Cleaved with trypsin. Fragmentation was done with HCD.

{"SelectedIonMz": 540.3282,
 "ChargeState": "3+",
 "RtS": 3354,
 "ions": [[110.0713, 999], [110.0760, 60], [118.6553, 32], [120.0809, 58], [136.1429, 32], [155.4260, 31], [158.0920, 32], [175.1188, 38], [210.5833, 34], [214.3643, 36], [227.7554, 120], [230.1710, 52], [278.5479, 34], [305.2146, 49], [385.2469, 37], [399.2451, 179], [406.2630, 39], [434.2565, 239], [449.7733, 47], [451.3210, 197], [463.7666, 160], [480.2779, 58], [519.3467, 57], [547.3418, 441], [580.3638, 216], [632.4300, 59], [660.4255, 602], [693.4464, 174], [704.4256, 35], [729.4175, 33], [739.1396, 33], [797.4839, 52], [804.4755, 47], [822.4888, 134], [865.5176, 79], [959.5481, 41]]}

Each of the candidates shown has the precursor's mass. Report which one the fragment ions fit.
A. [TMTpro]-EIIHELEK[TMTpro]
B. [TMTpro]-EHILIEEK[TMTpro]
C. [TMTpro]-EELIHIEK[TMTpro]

Answer: A

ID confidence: firm
Annotation:
451.3210 y_1 +K[TMTpro]
580.3638 y_2 +E
693.4464 y_3 +L
822.4888 y_4 +E
959.5481 y_5 +H
480.2779 y_5^2
434.2565 b_1 +[TMTpro]-E
547.3418 b_2 +I
660.4255 b_3 +I
797.4839 b_4 +H
399.2451 b_4^2
463.7666 b_5^2 +E
804.4755 y_4-18
406.2630 a_1
519.3467 a_2
632.4300 a_3
110.0713 H immonium
305.2146 whole tag